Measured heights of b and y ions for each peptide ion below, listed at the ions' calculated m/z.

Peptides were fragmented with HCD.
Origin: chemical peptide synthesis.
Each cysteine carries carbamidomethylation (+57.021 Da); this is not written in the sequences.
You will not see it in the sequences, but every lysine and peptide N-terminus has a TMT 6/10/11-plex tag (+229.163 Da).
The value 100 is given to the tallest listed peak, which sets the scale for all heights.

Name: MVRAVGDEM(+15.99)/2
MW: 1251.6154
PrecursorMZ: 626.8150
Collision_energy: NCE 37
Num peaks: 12
166.053 7 y1
344.212 2 b4++
361.211 7 b1
393.747 2 b5++
422.257 2 b6++
460.279 6 b2
479.771 100 b7++
544.292 15 b8++
616.380 1 b3
843.507 2 b6
958.534 6 b7
1087.577 1 b8

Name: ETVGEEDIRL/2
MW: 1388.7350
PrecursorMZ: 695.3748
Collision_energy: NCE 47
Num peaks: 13
288.203 100 y2
359.213 26 b1
401.287 49 y3
460.260 25 b2
516.314 2 y4
559.329 10 b3
616.350 10 b4
645.357 1 y5
745.393 9 b5
831.421 1 y7
874.436 3 b6
989.462 8 b7
1031.537 1 y9

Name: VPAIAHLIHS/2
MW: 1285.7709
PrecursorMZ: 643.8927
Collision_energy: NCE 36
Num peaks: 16
243.109 59 y2
329.239 36 b1
356.193 12 y3
409.758 100 b6++
466.300 55 b7++
469.277 3 y4
497.328 9 b3
522.842 11 b8++
591.371 6 b9++
606.336 4 y5
610.413 19 b4
681.450 68 b5
818.509 31 b6
931.593 25 b7
958.547 9 y9
1044.677 12 b8

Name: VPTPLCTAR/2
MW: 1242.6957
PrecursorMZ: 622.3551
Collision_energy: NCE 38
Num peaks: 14
175.119 23 y1
246.156 5 y2
329.239 92 b1
347.204 4 y3
359.189 3 y6++
426.291 2 b2
507.234 4 y4
527.339 15 b3
620.318 2 y5
717.371 13 y6
737.476 8 b5
818.419 3 y7
915.472 100 y8
998.554 2 b7

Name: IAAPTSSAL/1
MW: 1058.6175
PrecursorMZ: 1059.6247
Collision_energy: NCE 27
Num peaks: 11
343.254 22 b1
414.291 35 b2
485.328 100 b3
575.304 29 y6
582.381 2 b4
646.341 9 y7
683.429 13 b5
717.378 4 y8
770.461 14 b6
857.493 20 b7
928.530 24 b8

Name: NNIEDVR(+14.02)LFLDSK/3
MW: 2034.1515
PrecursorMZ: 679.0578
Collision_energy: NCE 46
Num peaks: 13
344.213 48 b1
376.276 36 y1
458.256 79 b2
463.308 100 y2
571.340 34 b3
578.335 36 y3
610.882 25 y8++
691.419 23 y4
700.383 25 b4
815.410 95 b5
838.487 17 y5
914.478 11 b6
951.571 9 y6

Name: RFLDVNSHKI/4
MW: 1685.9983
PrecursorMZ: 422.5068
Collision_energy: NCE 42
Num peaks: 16
132.102 2 y1
193.639 6 b1++
267.173 1 b2++
313.713 2 y3++
323.716 3 b3++
381.229 100 b4++
386.271 11 b1
430.763 10 b5++
487.785 34 b6++
489.360 29 y2
531.301 6 b7++
626.419 3 y3
646.424 1 b3
761.451 10 b4
860.519 2 b5
974.562 3 b6

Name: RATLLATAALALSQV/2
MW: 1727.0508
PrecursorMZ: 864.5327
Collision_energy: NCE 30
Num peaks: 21
246.145 7 y2
333.177 11 y3
446.261 3 y4
478.808 2 b7++
514.327 8 b8++
517.298 2 y5
549.845 48 b9++
606.387 52 b10++
641.906 100 b11++
671.440 2 b4
698.448 33 b12++
741.964 26 b13++
784.524 5 b5
805.993 17 b14++
956.609 3 b7
1027.646 5 b8
1098.683 10 b9
1211.767 11 b10
1282.804 15 b11
1395.889 12 b12
1482.921 6 b13

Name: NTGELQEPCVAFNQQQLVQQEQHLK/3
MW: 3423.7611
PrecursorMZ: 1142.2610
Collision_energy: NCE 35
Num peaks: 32
313.713 1 y3++
344.213 7 b1
376.276 30 y1
445.261 5 b2
489.360 27 y2
502.282 5 b3
506.293 2 y6++
570.322 2 y7++
619.856 2 y8++
626.419 27 y3
631.325 33 b4
676.398 2 y9++
744.409 25 b5
754.477 11 y4
872.468 41 b6
883.520 12 y5
1001.510 100 b7
1011.578 13 y6
1098.563 3 b8
1139.637 18 y7
1238.705 18 y8
1258.594 13 b9
1351.790 9 y9
1357.662 15 b10
1428.699 16 b11
1479.848 5 y10
1575.767 6 b12
1607.907 2 y11
1689.810 4 b13
1817.869 2 b14
1850.008 2 y13
1997.077 1 y14

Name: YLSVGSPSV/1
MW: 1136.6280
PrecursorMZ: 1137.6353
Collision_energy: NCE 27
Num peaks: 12
302.171 9 y3
389.203 1 y4
393.234 14 b1
506.318 27 b2
545.293 2 y6
593.350 29 b3
632.325 3 y7
692.418 44 b4
745.409 4 y8
749.440 29 b5
836.472 100 b6
1020.556 10 b8

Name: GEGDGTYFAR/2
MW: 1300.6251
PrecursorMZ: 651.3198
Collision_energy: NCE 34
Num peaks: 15
175.119 63 y1
246.156 7 y2
287.192 8 b1
393.224 4 y3
416.234 15 b2
556.288 4 y4
588.283 82 b4
645.304 10 b5
714.357 100 y6
746.352 35 b6
886.405 18 y8
909.415 56 b7
1015.448 5 y9
1056.484 22 b8
1127.521 22 b9

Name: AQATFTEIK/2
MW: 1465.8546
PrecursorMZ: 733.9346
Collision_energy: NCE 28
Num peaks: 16
301.207 75 b1
376.276 100 y1
429.266 60 b2
489.360 67 y2
500.303 50 b3
601.351 40 b4
618.402 21 y3
719.450 38 y4
748.419 26 b5
849.467 14 b6
866.518 21 y5
967.566 25 y6
978.509 36 b7
1038.603 22 y7
1091.593 20 b8
1166.662 23 y8